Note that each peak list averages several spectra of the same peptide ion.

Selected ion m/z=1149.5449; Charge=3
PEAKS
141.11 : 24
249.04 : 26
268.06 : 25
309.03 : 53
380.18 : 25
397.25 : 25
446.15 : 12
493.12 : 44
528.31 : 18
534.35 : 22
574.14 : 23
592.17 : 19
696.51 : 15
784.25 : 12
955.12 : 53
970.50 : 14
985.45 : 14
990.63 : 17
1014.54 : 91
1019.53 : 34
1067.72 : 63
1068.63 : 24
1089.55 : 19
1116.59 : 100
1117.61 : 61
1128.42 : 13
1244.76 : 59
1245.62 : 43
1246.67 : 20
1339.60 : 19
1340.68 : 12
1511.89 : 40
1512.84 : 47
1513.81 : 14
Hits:
#1 M[Oxidation]TEDVQM[Oxidation]N[Deamidated]DSEPQPAASAPAVGAPALSTLHHLK (45%)
#2 M[Oxidation]TEDVQ[Deamidated]M[Oxidation]NDSEPQPAASAPAVGAPALSTLHHLK (25%)
#3 M[Oxidation]TEDVQM[Oxidation]NDSEPQ[Deamidated]PAASAPAVGAPALSTLHHLK (20%)
These differ only in where the modification sits.
Peaks accounted for under the best match: [(397.25, "y3"), (534.35, "y4"), (268.06, "y4^2"), (1019.53, "y9"), (1116.59, "y10"), (1244.76, "y12"), (1511.89, "y15"), (528.31, "y16^3"), (955.12, "y20^2"), (1067.72, "y22^2"), (784.25, "y24^3"), (985.45, "y29^3"), (249.04, "b2"), (493.12, "b4"), (592.17, "b5"), (380.18, "y3-NH3"), (574.14, "b5-H2O"), (1117.61, "y10 13C"), (1245.62, "y12 13C"), (1512.84, "y15 13C")]

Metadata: Organism of origin: Zea mays. These are HCD spectra. Low-resolution MS/MS; allow 0.5 m/z on fragment masses.